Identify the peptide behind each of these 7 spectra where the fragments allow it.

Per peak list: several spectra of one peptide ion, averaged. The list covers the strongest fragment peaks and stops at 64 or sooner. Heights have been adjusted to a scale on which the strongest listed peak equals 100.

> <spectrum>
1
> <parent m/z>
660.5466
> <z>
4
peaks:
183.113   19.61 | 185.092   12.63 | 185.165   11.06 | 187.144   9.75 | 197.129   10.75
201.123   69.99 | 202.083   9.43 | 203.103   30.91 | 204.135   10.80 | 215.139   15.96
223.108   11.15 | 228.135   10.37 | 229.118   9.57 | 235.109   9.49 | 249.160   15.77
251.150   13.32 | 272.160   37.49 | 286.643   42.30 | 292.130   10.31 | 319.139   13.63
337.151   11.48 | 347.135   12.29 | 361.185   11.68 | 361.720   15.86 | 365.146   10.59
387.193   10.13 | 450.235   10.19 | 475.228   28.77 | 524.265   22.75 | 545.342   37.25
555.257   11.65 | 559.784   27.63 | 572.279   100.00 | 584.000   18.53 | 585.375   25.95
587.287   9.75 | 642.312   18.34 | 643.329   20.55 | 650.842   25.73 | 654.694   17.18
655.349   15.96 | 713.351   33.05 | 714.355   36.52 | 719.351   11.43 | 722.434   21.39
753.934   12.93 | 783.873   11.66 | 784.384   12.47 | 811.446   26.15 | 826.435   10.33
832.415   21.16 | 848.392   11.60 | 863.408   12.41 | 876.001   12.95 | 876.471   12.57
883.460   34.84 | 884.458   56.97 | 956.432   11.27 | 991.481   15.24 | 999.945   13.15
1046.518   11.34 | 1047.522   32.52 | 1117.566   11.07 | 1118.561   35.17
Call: GGSYIYSSEEGFRDDIGSFPNGER - strong, 90%
Modified residues: none; From protein: Protease 7 (ompT, P09169); Location: 165-188
Assignments: 202.083: b3, 286.643: y5 2+, 292.130: internal GSF, 337.151: a4, 347.135: b4-H2O, 361.185: y3, 365.146: b4, 475.228: y4, 555.257: y5-NH3, 572.279: y5, 719.351: y6, 783.873: y14 2+, 784.384: y14 2+ iso1, 848.392: y15 2+, 863.408: y8, 956.432: y17 2+, 999.945: y18 2+

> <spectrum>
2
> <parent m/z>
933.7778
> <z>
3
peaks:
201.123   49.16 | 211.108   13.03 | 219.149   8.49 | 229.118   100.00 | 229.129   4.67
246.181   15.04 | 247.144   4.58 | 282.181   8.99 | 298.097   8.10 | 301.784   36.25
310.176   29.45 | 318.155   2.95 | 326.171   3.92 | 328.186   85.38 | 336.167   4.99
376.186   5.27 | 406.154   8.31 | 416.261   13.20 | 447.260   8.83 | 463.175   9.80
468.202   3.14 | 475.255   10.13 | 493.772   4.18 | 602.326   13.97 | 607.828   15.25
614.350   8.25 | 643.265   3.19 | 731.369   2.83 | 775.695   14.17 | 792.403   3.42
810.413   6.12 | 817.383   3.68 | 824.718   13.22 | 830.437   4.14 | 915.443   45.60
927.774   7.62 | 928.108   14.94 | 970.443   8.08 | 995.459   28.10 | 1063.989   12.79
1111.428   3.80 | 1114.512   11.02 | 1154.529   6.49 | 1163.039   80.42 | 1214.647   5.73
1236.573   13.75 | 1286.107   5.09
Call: EVVFPTHC(cam)PVC(cam)GSDVERVEGEAVAR - very strong, 99%
Modified residues: carbamidomethylation on C8 and carbamidomethylation on C11; From protein: DNA ligase (ligA, P15042); Location: 401-425
Assignments: 201.123: a2, 211.108: b2-H2O, 219.149: internal VF-CO, 229.118: b2, 229.129: y2-NH3, 247.144: internal VF, 298.097: internal HC(cam), 310.176: b3-H2O, 318.155: internal PTH-H2O, 328.186: b3, 336.167: internal PTH, 416.261: y4, 447.260: a4, 475.255: b4, 493.772: y9 2+, 602.326: y6, 607.828: y11 2+, 731.369: y7, 792.403: b7-H2O, 810.413: b7, 817.383: y15 2+, 824.718: y22 3+, 830.437: y8, 915.443: y17 2+, 927.774: prec-H2O 3+, 928.108: prec-NH3 3+, 970.443: b8, 995.459: y18 2+, 1063.989: y19 2+, 1114.512: y20 2+, 1154.529: y21-NH3 2+, 1163.039: y21 2+, 1214.647: y11, 1236.573: y22 2+, 1286.107: y23 2+

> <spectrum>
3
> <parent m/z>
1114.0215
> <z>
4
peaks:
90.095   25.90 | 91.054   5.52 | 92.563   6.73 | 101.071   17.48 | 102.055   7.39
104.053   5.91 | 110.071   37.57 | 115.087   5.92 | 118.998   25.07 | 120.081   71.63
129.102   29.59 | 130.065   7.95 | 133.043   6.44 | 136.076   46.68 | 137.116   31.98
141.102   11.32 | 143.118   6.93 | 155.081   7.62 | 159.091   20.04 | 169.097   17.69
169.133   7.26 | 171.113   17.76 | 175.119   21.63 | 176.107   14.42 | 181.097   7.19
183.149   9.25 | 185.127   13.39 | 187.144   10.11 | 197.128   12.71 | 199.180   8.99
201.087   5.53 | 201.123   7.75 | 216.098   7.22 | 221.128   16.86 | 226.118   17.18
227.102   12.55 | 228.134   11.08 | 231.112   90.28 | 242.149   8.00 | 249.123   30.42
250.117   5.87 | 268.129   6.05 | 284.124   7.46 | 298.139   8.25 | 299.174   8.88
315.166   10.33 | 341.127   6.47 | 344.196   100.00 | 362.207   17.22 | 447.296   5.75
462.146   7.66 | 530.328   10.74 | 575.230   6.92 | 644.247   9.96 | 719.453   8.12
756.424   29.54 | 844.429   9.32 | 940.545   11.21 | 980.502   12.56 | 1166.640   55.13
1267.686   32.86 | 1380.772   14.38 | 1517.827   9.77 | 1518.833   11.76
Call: FTLLPTC(cam)C(cam)LGNCDKGPN(deam)MMIDEDTHAHLTPEAIPELLER - weak, 45%; else FTLLPTC(cam)C(cam)LGN(deam)CDKGPNMMIDEDTHAHLTPEAIPELLER - weak, 45%
From protein: NADH-quinone oxidoreductase subunit E (nuoE, P0AFD1); Location: 126-164
Assignments (best match): 102.055: imm. E, 104.053: imm. M, 110.071: imm. H, 120.081: imm. F, 133.043: imm. C(cam), 143.118: internal LG-CO, 155.081: internal GP, 171.113: internal LG, 175.119: y1, 185.127: internal AI, 201.087: internal EA, 221.128: a2, 227.102: internal PE, 231.112: b2-H2O, 249.123: b2, 298.139: internal PEA, 344.196: b3-H2O, 362.207: b3, 530.328: y4, 756.424: y6, 940.545: y8, 1166.640: y10, 1267.686: y11, 1380.772: y12, 1517.827: y13, 1518.833: y13 iso1

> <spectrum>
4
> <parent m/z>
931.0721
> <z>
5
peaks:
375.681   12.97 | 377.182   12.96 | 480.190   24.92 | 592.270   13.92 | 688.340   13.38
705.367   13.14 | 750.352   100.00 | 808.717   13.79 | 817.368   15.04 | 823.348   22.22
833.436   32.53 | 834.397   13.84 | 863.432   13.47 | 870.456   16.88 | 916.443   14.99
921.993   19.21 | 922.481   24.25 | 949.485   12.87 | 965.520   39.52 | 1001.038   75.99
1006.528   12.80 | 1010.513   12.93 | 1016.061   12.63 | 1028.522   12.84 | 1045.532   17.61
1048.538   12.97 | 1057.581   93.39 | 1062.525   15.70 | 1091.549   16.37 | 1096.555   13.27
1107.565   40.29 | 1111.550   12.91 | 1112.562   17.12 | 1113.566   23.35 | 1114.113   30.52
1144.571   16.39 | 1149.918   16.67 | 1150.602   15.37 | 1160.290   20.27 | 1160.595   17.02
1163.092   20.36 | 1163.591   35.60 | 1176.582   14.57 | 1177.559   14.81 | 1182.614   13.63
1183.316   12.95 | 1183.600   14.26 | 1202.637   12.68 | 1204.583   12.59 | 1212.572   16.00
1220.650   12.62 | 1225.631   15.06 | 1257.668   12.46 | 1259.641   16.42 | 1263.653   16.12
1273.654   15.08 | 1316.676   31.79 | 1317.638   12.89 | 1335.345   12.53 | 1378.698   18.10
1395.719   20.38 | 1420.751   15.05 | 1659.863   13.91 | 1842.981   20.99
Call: FTGANTLEVEGEN(deam)GKTVIN(deam)FDN(deam)AIIAAGSRPIQLPFIPHEDPR - strong, 90%
Modified residues: deamidation on N13, deamidation on N19 and deamidation on N22; From protein: Dihydrolipoyl dehydrogenase (lpdA, P0A9P0); Location: 119-161
Assignments: 375.681: y6 2+, 377.182: b4, 592.270: b6, 688.340: b7-NH3, 705.367: b7, 750.352: y6, 817.368: b8-NH3, 834.397: b8, 863.432: y7, 916.443: b9-NH3, 922.481: b18-H2O 2+, 965.520: y17 2+, 1001.038: y18 2+, 1010.513: y8, 1057.581: y19 2+, 1062.525: b10, 1107.565: y9, 1114.113: y20 2+, 1144.571: b33 3+, 1163.591: prec 4+, 1177.559: b22 2+, 1202.637: y10-H2O, 1220.650: y10, 1263.653: b36 3+, 1317.638: b25-NH3 2+, 1395.719: y25 2+

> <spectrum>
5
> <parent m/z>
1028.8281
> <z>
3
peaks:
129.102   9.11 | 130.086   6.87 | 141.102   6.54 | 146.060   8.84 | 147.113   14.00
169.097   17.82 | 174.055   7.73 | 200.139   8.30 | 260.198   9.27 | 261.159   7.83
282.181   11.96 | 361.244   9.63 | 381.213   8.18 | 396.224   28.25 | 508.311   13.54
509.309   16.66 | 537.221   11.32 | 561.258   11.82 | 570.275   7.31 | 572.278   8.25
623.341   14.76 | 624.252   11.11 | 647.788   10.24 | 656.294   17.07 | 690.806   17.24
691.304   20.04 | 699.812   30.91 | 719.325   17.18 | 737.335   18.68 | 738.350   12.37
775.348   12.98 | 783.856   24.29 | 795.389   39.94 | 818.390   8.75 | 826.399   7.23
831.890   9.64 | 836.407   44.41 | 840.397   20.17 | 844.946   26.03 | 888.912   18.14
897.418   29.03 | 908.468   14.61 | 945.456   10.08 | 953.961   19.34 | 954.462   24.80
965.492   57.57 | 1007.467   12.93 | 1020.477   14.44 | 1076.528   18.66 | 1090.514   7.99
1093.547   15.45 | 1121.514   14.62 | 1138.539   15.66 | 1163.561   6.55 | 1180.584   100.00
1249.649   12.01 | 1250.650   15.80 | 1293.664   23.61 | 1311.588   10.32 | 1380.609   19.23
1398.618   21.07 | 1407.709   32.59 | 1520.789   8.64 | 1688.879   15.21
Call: FDHHSIVGN(deam)N(deam)WSPALNISQGLGDDFTLK - very strong, 99%
Modified residues: deamidation on N9 and deamidation on N10; From protein: Ferrienterobactin receptor (fepA, P05825); Location: 454-481
Assignments: 129.102: y1-H2O, 130.086: y1-NH3, 141.102: internal PA-CO, 147.113: y1, 169.097: internal PA, 260.198: y2, 282.181: internal PAL, 361.244: y3, 396.224: internal PALN, 508.311: y4, 509.309: internal PALNI, 537.221: b4, 623.341: y5, 624.252: b5, 719.325: b6-H2O, 737.335: b6, 738.350: b6 iso1, 795.389: y7, 818.390: b7-H2O, 836.407: b7, 844.946: y16 2+, 908.468: y8, 965.492: y9, 1076.528: y10-NH3, 1093.547: y10, 1163.561: y11-NH3, 1180.584: y11, 1293.664: y12, 1407.709: y13, 1520.789: y14, 1688.879: y16

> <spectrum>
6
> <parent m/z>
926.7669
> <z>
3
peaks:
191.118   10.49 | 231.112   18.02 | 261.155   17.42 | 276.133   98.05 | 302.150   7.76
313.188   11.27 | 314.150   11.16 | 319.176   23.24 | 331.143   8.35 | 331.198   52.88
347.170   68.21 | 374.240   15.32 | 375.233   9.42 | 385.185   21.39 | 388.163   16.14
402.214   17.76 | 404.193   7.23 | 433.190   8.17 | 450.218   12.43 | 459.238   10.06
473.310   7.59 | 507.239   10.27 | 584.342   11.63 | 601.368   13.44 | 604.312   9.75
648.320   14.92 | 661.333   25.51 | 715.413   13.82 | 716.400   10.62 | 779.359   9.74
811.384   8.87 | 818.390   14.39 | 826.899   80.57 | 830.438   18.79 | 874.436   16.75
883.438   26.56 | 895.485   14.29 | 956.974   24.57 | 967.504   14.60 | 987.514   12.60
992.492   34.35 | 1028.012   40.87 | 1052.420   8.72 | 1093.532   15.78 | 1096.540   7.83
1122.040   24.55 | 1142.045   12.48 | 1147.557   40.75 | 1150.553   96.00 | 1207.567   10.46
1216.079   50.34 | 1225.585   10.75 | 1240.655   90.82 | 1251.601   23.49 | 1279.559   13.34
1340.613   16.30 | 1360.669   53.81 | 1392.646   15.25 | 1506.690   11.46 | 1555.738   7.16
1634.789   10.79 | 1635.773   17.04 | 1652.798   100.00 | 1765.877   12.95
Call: GAFAMGGMAAFIPSKDEEHN(deam)N(deam)QVLNK - strong, 90%
Modified residues: deamidation on N20 and deamidation on N21; From protein: Malate synthase A (aceB, P08997); Location: 323-348
Assignments: 261.155: y2, 276.133: b3, 319.176: a4, 347.170: b4, 374.240: y3, 473.310: y4, 584.342: y5-NH3, 601.368: y5, 716.400: y6, 818.390: y14-H2O 2+, 1142.045: y21-H2O 2+, 1207.567: y22-H2O 2+, 1635.773: y14-H2O

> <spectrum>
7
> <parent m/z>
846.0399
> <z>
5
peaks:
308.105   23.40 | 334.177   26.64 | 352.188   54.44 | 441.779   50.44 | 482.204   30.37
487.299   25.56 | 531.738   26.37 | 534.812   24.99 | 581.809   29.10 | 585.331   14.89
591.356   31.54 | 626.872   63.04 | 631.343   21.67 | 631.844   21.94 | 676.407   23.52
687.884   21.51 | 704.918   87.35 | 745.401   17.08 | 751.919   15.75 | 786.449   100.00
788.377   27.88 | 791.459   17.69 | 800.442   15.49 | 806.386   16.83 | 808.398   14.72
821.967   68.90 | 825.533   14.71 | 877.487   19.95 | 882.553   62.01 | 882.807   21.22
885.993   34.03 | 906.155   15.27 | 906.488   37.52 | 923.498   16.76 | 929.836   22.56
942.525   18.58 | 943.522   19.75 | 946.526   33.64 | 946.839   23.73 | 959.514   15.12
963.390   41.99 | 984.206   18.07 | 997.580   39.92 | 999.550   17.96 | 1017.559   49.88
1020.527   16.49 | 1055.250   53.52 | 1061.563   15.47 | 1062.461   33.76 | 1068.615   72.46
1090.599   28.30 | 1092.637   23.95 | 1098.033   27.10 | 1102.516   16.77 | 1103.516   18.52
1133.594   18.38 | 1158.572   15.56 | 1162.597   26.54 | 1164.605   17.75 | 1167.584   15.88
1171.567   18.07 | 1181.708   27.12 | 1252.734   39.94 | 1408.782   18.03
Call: FC(cam)GAEGLNNVITLSTFRN(deam)AEFLQAYGVAIADGPLKGLAAR - strong, 90%
Modified residues: carbamidomethylation on C2 and deamidation on N18; From protein: Thiol peroxidase (tpx, P0A862); Location: 94-133
Assignments: 308.105: b2, 441.779: y9 2+, 487.299: y5, 534.812: y11 2+, 591.356: y12 2+, 626.872: y13 2+, 676.407: y14 2+, 704.918: y15 2+, 786.449: y16 2+, 821.967: y17 2+, 825.533: y8, 877.487: y18-NH3 2+, 882.553: y9, 885.993: y18 2+, 942.525: y19 2+, 963.390: b9, 984.206: y28 3+, 997.580: y10, 1062.461: b10, 1068.615: y11, 1181.708: y12, 1252.734: y13

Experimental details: Organism of origin: Escherichia coli. MS/MS fragmentation: HCD.